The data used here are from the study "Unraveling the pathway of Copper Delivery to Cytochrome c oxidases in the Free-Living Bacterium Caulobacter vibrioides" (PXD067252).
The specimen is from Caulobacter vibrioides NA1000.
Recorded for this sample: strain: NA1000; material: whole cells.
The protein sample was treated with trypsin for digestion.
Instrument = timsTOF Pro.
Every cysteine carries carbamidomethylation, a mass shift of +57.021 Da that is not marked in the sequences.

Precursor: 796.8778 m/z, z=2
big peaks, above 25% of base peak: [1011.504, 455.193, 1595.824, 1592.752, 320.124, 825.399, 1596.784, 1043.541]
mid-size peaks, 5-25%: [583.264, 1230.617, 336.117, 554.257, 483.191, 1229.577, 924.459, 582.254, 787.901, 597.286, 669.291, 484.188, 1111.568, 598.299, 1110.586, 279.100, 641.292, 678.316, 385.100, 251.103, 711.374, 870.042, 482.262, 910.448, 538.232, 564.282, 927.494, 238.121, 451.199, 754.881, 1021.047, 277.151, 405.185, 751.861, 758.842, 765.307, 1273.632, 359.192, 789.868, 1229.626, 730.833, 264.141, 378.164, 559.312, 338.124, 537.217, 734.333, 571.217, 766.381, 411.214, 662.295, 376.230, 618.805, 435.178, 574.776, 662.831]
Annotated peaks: y9 at 1011.504; a4 at 455.193; precursor at 1592.752; b3 at 320.124; y7 at 825.399; GDY internal at 336.117; a5 at 554.257; b4 at 483.191; y8 at 924.459; b5 at 582.254; y5 at 597.286; b6 at 669.291; y10 at 1110.586; a6 at 641.292; y4 at 482.262; y11 at 1273.632; DYV internal at 378.164
Top candidate: FGDYVSVDLDATYK
Posterior probability: 99%
Not ruled out: n/a
Theoretical neutral mass: 1591.7406 Da; Mass error: +0.3 ppm; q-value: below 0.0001; From protein: TonB-dependent receptor (CCNA_01859, A0A0H3C8C8); Position in protein: 617-630; Taxon: Caulobacter vibrioides; Residues whose order the peaks leave open: F1-D3, D8-L9, A11-K14